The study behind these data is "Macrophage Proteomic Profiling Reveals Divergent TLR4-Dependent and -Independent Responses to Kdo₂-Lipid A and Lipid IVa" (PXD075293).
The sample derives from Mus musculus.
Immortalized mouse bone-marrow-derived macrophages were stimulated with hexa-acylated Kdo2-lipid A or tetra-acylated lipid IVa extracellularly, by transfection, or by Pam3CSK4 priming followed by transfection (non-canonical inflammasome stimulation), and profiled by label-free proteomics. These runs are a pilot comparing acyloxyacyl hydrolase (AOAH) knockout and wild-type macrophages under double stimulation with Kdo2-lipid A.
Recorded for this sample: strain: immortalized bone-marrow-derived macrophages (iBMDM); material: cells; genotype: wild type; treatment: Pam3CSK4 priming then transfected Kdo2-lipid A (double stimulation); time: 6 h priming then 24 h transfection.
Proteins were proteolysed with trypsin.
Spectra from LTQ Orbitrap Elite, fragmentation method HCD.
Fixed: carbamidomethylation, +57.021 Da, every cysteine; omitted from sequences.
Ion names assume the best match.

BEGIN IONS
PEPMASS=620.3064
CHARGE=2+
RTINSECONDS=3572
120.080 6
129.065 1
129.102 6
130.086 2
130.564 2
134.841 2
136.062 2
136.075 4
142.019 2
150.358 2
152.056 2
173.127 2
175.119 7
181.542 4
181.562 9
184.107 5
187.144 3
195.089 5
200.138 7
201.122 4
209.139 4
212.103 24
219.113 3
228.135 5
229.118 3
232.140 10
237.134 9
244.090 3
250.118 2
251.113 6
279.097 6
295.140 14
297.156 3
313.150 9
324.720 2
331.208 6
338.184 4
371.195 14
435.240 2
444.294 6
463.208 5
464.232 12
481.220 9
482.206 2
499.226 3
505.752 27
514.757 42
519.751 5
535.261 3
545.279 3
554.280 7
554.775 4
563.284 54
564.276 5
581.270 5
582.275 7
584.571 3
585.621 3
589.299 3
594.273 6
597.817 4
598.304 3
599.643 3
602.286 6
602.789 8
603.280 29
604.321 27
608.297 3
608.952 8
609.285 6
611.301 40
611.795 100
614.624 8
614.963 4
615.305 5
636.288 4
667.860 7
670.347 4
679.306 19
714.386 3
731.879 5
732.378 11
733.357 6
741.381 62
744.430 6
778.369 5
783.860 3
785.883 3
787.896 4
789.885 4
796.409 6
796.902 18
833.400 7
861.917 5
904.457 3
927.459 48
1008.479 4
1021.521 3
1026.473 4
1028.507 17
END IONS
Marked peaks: precursor-NH3++ 611.80, y(6) 741.38, y(9)++ 563.28, y(7) 927.46, y(8)++ 514.76, precursor-H2O++ 611.30, y(5) 604.32, y(8)-H2O++ 505.75, b(2) 212.10, y(8) 1028.51, y(6)++ 371.20, b(3)-H2O 295.14, y(7)++ 464.23, y(2) 232.14, b(3) 313.15, b(4)-H2O 481.22, y(9)-H2O++ 554.28, y(1) 175.12, y(4) 444.29, y(3) 331.21, a(2) 184.11, b(8) 1008.48, y(9)-NH3++ 554.78, b(5) 636.29, a(5) 608.30, b(4) 499.23, b(4)-NH3 482.21
Peptide candidates:
1. NPTWHCIVGR, 99%
Mods: only the fixed ones
Molecular formula: C54H82N18O14S
Monoisotopic mass: 1238.5979 Da
Precursor mass error: +0.3 ppm
Backbone bonds with an ion: 9 of 9
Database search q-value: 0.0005
Observed mass: 1238.598 Da
Peptide ends: one end was not made by the enzyme